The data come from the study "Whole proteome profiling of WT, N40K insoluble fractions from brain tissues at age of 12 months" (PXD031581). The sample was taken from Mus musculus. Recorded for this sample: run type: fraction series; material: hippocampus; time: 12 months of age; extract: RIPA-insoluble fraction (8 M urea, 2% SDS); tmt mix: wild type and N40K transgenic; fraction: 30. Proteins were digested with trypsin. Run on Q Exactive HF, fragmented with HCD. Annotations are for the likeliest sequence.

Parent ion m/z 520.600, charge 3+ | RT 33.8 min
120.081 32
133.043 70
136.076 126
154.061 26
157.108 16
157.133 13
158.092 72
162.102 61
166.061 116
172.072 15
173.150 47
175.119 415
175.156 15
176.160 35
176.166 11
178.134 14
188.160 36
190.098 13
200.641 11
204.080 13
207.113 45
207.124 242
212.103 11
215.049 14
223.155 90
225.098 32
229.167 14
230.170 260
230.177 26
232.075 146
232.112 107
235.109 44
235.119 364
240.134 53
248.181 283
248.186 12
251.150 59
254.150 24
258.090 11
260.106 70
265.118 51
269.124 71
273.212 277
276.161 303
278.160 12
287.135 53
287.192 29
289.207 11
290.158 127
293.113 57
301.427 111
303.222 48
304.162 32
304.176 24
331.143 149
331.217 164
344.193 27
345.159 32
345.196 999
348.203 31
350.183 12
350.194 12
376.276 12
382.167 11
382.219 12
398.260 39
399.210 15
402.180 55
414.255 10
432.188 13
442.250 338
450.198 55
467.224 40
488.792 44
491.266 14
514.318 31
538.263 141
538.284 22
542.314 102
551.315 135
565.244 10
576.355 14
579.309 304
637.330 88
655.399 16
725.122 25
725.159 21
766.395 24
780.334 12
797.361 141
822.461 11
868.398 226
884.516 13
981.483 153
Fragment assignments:
175.119 → y1
304.162 → y2
467.224 → y3
538.263 → y4
637.330 → y5
797.361 → y6
868.398 → y7
981.483 → y8
345.196 → b1
442.250 → b2
579.309 → b3
290.158 → b3²⁺
382.219 → b5²⁺
157.108 → y1-H2O
158.092 → y1-NH3
287.135 → y2-NH3
450.198 → y3-NH3
780.334 → y6-NH3
538.284 → b8-H2O²⁺
414.255 → a2
551.315 → a3
204.080 → int. AC(+57.02)-CO
207.113 → int. AY-CO
207.124 → int. PH-CO
223.155 → int. HL-CO
232.075 → int. AC(+57.02)
232.112 → int. C(+57.02)V-CO
235.109 → int. AY
235.119 → int. PH
251.150 → int. HL
260.106 → int. C(+57.02)V
265.118 → int. YE-CO
293.113 → int. YE
331.143 → int. AC(+57.02)V
345.159 → int. LAC(+57.02)
348.203 → int. PHL
402.180 → int. AC(+57.02)VA
133.043 → imm(C(cam))
136.076 → imm(Y)
230.170 → tag ion
Sequence: (+229.16)-DPHLAC(+57.02)VAYER
Reliability: 99%
Formula: C65[13C]4H107N18[15N]O20S
Cleavages seen: 10 of 10
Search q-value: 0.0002